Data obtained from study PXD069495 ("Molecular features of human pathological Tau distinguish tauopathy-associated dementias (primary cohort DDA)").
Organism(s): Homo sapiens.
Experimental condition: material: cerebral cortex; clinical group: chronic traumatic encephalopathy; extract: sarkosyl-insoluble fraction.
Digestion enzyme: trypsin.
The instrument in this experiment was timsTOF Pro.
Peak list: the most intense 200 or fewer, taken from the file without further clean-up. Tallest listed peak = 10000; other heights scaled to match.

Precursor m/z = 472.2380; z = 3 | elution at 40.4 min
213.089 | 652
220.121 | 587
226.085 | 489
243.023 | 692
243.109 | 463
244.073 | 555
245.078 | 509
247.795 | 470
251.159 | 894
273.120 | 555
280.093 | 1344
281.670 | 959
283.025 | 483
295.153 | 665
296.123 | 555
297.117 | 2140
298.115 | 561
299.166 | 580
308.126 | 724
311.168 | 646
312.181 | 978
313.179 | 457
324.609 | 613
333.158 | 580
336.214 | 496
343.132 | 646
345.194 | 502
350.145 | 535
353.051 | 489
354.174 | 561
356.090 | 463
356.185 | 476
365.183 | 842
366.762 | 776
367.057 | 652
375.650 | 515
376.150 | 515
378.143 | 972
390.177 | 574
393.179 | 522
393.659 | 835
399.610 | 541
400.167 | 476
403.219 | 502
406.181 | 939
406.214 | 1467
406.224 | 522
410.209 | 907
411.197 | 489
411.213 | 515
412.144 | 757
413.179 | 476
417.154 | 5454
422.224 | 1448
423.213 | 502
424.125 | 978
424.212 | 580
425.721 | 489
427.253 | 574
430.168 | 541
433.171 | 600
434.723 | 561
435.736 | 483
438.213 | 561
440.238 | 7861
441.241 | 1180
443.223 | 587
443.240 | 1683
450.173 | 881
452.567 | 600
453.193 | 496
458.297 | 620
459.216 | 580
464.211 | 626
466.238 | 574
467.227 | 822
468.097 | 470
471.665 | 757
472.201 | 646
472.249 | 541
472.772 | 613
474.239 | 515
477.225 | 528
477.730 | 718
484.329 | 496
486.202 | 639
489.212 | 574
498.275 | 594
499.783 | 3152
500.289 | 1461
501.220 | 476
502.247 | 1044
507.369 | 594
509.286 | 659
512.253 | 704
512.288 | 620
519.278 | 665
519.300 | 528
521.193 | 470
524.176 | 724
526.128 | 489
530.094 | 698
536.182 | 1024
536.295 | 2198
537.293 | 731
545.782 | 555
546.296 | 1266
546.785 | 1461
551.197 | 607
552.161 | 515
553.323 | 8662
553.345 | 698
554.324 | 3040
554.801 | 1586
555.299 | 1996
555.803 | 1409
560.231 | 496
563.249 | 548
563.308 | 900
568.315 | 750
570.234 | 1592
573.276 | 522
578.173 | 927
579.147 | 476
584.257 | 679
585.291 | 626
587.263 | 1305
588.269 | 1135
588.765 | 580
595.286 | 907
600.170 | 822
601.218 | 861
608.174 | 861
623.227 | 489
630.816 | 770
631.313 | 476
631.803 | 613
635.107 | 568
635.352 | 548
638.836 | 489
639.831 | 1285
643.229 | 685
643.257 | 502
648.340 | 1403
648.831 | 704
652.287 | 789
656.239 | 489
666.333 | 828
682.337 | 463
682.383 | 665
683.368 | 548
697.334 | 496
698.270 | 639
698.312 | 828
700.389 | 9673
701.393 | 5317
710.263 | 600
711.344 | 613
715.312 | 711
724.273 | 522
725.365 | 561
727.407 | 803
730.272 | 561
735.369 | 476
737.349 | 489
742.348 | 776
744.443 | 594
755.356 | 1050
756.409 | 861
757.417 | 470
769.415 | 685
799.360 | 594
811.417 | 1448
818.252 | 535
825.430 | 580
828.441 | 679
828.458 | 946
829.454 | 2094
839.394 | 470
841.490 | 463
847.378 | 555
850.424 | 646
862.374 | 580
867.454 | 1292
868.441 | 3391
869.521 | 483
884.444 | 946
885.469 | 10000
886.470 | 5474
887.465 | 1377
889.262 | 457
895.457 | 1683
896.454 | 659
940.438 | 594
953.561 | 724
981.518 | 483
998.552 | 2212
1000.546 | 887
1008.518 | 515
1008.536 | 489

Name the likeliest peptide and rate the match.
C[Propionamide]NQLGQFLQHR
Match probability: 0.99
Alternative assignments: none in contention

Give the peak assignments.
243.109 internal NQ, 295.153 y2-NH3, 312.181 y2, 333.158 internal GQF, 406.214 y6-NH3²⁺, 417.154 b3, 422.224 y3-H2O, 423.213 y3-NH3, 434.723 y7-NH3²⁺, 440.238 y3, 441.241 y3 isotope, 443.240 y7²⁺, 466.238 precursor-H2O³⁺, 499.783 y8²⁺, 500.289 y8²⁺ isotope, 536.295 y4-NH3, 537.293 y4-NH3 isotope, 553.323 y4, 554.324 y4 isotope, 555.299 y9-NH3²⁺, 555.803 y9-NH3²⁺ isotope, 570.234 b5-NH3, 587.263 b5, 683.368 y5-NH3, 700.389 y5, 701.393 y5 isotope, 715.312 b6, 811.417 y6-NH3, 828.441 y6, 862.374 b7, 868.441 y7-NH3, 885.469 y7, 886.470 y7 isotope, 981.518 y8-NH3, 998.552 y8

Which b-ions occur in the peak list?
b3, b5, b6 and b7.